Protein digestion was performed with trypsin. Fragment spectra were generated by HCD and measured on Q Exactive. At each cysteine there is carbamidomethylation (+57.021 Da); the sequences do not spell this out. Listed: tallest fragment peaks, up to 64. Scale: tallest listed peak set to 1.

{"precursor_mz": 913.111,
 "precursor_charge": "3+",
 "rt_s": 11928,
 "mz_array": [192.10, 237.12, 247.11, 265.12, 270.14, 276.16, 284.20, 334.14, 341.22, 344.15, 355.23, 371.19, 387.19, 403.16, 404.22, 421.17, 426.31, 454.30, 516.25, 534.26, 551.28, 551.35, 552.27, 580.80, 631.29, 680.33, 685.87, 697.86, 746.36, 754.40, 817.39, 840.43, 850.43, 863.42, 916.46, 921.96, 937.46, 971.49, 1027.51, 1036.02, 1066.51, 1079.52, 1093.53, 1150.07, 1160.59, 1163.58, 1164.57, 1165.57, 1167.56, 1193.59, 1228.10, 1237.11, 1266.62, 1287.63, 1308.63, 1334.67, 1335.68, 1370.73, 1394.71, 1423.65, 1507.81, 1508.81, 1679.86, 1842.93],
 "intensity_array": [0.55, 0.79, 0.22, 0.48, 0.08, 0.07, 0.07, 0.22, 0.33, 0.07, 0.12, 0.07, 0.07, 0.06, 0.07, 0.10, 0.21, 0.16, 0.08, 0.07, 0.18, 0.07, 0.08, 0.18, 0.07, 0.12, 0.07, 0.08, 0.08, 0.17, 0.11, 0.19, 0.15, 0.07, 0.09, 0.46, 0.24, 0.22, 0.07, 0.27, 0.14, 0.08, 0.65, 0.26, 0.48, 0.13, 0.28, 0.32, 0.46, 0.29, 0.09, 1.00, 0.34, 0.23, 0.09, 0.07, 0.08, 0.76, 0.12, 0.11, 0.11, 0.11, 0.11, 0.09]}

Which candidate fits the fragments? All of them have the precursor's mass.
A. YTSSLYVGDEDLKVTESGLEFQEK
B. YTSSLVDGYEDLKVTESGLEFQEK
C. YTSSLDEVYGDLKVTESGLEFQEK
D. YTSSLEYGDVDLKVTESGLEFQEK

Option C, YTSSLDEVYGDLKVTESGLEFQEK.

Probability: 99%
Fragment ions:
276.16,y2
404.22,y3
551.28,y4
680.33,y5
850.43,y7
937.46,y8
1066.51,y9
1167.56,y10
1266.62,y11
1394.71,y12
697.86,y12(2+)
1507.81,y13
754.40,y13(2+)
1679.86,y15
840.43,y15(2+)
1842.93,y16
921.96,y16(2+)
971.49,y17(2+)
1036.02,y18(2+)
1093.53,y19(2+)
1150.07,y20(2+)
1193.59,y21(2+)
1237.11,y22(2+)
1287.63,y23(2+)
265.12,b2
552.27,b5
387.19,y3-17
1027.51,y18-17(2+)
1228.10,y22-18(2+)
247.11,b2-18
334.14,b3-18
534.26,b5-18
237.12,a2
344.15,int DEV
1508.81,y13 isotope